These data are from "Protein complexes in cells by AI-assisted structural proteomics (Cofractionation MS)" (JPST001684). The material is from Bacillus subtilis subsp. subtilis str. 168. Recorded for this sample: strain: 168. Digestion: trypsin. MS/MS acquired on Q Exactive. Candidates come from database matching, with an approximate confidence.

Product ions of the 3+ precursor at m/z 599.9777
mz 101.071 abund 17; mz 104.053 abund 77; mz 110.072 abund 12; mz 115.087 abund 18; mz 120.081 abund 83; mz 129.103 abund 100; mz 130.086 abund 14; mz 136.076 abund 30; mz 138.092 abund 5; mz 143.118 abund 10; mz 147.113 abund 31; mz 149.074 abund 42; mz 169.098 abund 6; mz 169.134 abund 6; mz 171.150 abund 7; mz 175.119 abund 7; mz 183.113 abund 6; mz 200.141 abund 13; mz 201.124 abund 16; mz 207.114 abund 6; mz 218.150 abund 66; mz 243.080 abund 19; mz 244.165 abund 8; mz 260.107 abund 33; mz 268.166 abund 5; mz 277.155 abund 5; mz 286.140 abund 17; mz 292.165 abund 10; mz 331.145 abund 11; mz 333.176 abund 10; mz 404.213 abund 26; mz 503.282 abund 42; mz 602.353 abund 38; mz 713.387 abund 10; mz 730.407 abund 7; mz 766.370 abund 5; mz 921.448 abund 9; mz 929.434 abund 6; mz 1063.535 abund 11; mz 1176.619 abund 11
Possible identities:
  MQAYKLDAFQVVADAK (prob. 0.99)
PTMs: none; Elemental formula: C81H128N20O24S; Calculated monoisotopic mass: 1796.9131 Da; Cleavages seen: 12 of 15; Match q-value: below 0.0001; Protein: 3D-(3,5/4)-trihydroxycyclohexane-1,2-dione hydrolase (iolD, P42415); Protein positions: 333-348; Taxon: Bacillus subtilis; Neutral mass: 1796.911 Da; Residues whose order the peaks leave open: M1-Q2, Y4-K5, D7-A8
Annotation: 101.07 is Imm-Q | 104.05 is Imm-M | 120.08 is Imm-F | 129.10 is y1-H2O | 130.09 is y1-NH3 | 136.08 is Imm-Y | 147.11 is y1 | 200.14 is y2-H2O | 201.12 is y2-NH3 | 218.15 is y2 | 243.08 is b2-NH3 | 260.11 is b2 | 286.14 is internal VAD | 292.17 is internal YK | 331.15 is b3 | 333.18 is y3 | 404.21 is y4 | 503.28 is y5 | 602.35 is y6 | 713.39 is y7-NH3 | 730.41 is y7 | 921.45 is b8 | 1063.54 is y10 | 1176.62 is y11